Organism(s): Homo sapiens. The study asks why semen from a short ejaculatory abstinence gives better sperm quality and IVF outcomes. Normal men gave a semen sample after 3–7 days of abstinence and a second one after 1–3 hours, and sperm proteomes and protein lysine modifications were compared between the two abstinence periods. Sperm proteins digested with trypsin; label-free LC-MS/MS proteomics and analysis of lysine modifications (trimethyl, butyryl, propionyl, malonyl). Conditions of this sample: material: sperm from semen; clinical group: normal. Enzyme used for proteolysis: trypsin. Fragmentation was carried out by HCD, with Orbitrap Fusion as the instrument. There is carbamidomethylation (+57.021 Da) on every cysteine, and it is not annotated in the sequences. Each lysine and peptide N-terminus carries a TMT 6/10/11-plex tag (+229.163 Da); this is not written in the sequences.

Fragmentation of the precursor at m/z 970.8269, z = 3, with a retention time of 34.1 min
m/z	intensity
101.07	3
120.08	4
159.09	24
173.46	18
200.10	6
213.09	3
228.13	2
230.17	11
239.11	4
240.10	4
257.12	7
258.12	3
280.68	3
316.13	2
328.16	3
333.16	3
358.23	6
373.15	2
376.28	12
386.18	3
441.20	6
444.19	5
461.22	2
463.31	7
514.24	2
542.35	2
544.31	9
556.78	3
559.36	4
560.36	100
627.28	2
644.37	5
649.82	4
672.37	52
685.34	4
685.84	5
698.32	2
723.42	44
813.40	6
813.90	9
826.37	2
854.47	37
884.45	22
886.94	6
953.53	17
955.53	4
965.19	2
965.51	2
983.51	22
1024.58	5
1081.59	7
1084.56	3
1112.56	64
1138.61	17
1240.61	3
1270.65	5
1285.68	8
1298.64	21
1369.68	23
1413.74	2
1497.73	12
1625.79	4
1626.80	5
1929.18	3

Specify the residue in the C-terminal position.
Lysine, i.e. K.

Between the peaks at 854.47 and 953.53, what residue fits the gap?
For a gap of 99.06, the match is valine (V), with residue mass 99.07.

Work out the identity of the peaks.
y3 560.36
b7 1112.56
b3 672.37
y4 723.42
y5 854.47
imm W 159.09
b9 1369.68
b6 983.51
b5 884.45
b8 1298.64
y9 1138.61
y6 953.53
y1 376.28
b10 1497.73
whole tag 230.17
b2 544.31
y10 1285.68
y8 1081.59
QQ internal 257.12
y2 463.31
AQ internal 200.10
b1 358.23
PDVE internal 441.20
a3 644.37
y7 1024.58
a8 1270.65
b11 13C 1626.80
imm F 120.08
b11 1625.79
WAQ internal 386.18
QFG internal 333.16
AQQ internal 328.16
PD internal 213.09
WA internal 258.12
imm Q 101.07
a7 1084.56
y3++ 280.68
QQFG internal 461.22
PDVEWA internal 698.32
EW internal 316.13
PDVEW internal 627.28
y3-H2O 542.35
WAQQ internal 514.24
y11 1413.74
b6-H2O 965.51
GAV internal 228.13

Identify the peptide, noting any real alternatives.
QWQPDVEWAQQFGGAVMYPSK (prob. 99%)